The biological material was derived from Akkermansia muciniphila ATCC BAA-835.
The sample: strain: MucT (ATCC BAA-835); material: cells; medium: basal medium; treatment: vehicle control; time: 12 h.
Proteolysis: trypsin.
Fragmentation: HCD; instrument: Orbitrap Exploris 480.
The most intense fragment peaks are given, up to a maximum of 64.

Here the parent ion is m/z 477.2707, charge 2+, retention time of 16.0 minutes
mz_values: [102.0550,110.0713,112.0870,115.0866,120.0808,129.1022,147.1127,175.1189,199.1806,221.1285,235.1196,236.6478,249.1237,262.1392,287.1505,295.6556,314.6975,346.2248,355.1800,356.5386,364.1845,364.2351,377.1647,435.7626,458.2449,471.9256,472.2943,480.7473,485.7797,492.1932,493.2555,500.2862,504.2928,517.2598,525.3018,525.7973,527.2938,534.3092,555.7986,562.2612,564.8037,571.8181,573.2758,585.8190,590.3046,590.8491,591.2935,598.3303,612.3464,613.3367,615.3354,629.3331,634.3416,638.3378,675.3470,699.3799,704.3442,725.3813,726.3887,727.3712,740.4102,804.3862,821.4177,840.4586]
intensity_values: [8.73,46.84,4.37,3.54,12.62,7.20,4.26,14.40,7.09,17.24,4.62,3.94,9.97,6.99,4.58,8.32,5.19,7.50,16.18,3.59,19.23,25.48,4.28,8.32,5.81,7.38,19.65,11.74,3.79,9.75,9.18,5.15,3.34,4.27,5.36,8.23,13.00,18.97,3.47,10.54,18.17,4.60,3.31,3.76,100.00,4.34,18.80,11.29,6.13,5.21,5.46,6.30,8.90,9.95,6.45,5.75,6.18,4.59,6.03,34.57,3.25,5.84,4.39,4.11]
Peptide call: LLHPGFGGR
Assignment confidence: very strong
Mods: none | Precursor mass error: +2.7 ppm | Share of listed intensity explained: 44% | Protein match: 4-phytase (Amuc_0145, B2ULU5) | Position in protein: 119-127 | Protein's organism: Akkermansia muciniphila | Neutral mass: 952.527 Da
Assigned peaks: 110.07 (H immonium), 112.09 (R-NH3 immonium), 120.08 (F immonium), 175.12 (y1), 199.18 (a2), 235.12 (internal HP), 295.66 (y6++), 346.22 (b3-H2O), 364.18 (y7++), 364.24 (b3), 493.26 (y5), 573.28 (y6-NH3), 590.30 (y6), 727.37 (y7), 840.46 (y8)
Another precursor seems to contribute: GRVVDAEIVDDDK, 3+, precursor 477.58. Ions: 147.11 (y1), 262.14 (y2), 377.16 (y3), 492.19 (y4), 527.29 (b5), 598.33 (b6), 704.34 (y6)